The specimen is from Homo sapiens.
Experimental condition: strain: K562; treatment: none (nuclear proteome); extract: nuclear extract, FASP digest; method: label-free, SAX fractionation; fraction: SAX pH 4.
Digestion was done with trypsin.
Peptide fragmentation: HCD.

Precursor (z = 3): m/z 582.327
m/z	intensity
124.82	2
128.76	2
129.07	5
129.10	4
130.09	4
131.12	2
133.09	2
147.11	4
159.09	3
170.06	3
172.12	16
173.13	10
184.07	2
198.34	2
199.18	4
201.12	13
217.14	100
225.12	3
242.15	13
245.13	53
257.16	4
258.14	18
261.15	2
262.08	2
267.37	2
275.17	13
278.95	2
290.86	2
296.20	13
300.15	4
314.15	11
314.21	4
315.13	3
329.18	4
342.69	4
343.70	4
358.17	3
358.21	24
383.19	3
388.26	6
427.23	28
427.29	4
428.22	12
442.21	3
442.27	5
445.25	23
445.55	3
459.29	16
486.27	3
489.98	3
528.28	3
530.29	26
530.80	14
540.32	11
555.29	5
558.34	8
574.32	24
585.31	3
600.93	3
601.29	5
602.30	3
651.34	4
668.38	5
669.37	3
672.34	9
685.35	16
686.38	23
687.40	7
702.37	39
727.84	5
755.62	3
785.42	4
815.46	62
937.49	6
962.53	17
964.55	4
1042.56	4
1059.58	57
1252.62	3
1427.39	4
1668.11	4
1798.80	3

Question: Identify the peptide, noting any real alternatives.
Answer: MLLSLQPFLQDAIQK (99%)

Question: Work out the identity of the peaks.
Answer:
y1-H2O	129.10
y1-NH3	130.09
y1	147.11
internal LS-CO	173.13
internal LS	201.12
a2	217.14
internal LQ	242.15
b2	245.13
y2-H2O	257.16
y2-NH3	258.14
y2	275.17
internal LLS-H2O	296.20
internal DAI	300.15
internal LLS	314.21
internal QDA	315.13
internal SLQ	329.18
y6-H2O 2+	342.69
b3	358.21
y3	388.26
b4-H2O	427.23
y4-NH3	442.27
b4	445.25
y4	459.29
internal LQPF	486.27
y9 2+	530.29
b5-H2O	540.32
b5	558.34
y5	574.32
y10-H2O 2+	585.31
b6-H2O	668.38
b6-NH3	669.37
y6-NH3	685.35
b6	686.38
y6	702.37
y7	815.46
y8	962.53
y9-NH3	1042.56
y9	1059.58

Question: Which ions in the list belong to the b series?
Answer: b2, b3, b4, b5 and b6.